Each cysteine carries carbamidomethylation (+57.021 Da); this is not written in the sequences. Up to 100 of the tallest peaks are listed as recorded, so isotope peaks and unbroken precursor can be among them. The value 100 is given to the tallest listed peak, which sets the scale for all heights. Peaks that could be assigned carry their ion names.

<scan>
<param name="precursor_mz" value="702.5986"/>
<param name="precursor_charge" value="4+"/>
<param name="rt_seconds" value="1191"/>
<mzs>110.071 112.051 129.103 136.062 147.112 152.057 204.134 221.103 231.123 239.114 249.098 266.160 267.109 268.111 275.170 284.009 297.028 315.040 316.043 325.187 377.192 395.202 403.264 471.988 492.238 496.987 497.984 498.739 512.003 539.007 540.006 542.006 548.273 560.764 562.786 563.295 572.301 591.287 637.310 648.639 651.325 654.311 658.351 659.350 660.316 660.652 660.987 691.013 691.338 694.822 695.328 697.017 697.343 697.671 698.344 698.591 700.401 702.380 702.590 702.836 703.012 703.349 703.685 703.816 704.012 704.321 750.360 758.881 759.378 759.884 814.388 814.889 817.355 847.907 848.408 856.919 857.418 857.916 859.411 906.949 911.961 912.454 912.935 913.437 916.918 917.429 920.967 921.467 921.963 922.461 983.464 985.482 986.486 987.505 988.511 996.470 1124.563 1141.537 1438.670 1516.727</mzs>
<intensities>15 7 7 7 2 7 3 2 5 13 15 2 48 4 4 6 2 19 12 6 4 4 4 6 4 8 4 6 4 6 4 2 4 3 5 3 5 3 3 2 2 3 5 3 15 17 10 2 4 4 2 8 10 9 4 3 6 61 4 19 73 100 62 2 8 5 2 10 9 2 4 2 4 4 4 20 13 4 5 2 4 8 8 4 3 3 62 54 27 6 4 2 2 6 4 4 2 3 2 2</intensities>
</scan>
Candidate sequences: no peptide assigned
Observed mass: 2806.365 Da

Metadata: In terms of species, the sample is from Homo sapiens. Cleavage enzyme: trypsin. The fragments were produced by HCD.